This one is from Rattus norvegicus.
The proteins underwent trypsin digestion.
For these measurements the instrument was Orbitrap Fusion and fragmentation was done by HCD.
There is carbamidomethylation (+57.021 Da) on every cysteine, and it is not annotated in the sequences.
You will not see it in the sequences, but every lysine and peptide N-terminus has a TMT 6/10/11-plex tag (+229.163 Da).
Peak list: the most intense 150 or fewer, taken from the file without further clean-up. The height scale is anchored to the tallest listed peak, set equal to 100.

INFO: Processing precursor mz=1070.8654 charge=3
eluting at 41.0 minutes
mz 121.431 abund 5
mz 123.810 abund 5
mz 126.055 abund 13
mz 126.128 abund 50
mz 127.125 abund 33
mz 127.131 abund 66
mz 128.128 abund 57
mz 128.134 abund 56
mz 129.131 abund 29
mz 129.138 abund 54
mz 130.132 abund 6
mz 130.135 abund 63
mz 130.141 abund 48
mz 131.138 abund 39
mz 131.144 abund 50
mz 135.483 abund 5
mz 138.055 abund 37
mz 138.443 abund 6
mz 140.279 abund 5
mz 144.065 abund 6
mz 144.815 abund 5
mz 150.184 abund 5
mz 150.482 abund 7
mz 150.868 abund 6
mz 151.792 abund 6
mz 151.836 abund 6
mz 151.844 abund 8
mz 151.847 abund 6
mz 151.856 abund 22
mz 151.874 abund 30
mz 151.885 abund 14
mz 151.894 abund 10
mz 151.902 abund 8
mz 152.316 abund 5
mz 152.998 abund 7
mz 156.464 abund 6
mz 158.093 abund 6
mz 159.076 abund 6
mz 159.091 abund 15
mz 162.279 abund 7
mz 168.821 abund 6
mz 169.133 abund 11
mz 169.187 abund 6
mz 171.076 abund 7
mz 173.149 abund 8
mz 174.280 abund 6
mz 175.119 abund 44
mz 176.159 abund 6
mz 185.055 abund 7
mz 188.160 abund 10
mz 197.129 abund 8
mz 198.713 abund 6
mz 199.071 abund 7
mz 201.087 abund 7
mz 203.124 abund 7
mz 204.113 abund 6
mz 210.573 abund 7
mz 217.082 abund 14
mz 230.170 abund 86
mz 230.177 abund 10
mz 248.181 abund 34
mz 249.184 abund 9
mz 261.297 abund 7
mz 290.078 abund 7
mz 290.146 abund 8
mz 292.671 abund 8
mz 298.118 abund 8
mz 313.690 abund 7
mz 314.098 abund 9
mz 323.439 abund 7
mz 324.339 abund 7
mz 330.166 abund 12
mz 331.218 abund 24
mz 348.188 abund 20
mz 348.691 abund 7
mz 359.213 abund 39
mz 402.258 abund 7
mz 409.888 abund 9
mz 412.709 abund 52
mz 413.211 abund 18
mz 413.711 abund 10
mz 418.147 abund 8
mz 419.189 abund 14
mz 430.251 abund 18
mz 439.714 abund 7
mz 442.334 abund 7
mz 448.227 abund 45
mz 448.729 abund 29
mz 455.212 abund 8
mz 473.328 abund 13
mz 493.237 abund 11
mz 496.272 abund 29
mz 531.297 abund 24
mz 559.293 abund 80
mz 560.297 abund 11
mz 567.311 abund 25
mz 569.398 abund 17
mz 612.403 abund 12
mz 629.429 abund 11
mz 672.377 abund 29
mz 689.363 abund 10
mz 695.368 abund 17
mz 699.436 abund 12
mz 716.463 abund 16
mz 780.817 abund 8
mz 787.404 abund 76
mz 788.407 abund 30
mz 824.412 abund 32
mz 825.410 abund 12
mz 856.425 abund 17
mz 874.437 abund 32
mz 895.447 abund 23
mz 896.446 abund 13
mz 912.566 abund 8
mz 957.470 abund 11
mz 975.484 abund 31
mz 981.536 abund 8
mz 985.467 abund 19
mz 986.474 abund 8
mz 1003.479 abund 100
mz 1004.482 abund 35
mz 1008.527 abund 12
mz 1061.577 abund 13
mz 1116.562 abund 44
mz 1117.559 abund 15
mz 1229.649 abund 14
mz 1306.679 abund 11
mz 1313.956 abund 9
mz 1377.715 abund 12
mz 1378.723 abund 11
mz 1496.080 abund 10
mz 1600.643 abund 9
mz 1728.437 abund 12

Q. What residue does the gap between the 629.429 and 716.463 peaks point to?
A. The match is serine (S): gap 87.034, residue mass 87.032.

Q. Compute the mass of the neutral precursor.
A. 3209.574 Da; that is (m/z − 1.00728) times 3.

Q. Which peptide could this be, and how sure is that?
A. EAELDSELIIESCDASSASEESPKR, 0.99

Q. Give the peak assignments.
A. 126.128 reporter ion, 127.125 reporter ion, 127.131 reporter ion, 128.128 reporter ion, 128.134 reporter ion, 129.131 reporter ion, 129.138 reporter ion, 130.132 reporter ion, 130.135 reporter ion, 130.141 reporter ion, 131.138 reporter ion, 131.144 reporter ion, 158.093 y1-17, 159.076 int. AS, 175.119 y1, 199.071 int. SE-18, 201.087 int. AE, 217.082 int. SE, 230.170 intact tag, 330.166 int. SEL, 331.218 a1, 359.213 b1, 402.258 a2, 430.251 b2, 531.297 y7^2, 559.293 b3, 560.297 b3+i, 612.403 y3-17, 629.429 y3, 672.377 b4, 689.363 y11^2, 699.436 y4-17, 716.463 y4, 787.404 b5, 788.407 b5+i, 856.425 b6-18, 874.437 b6, 975.484 a7, 985.467 b7-18, 986.474 b7-18+i, 1003.479 b7, 1004.482 b7+i, 1061.577 y7, 1116.562 b8, 1117.559 b8+i, 1229.649 b9, 1306.679 y10, 1377.715 y11, 1378.723 y11+i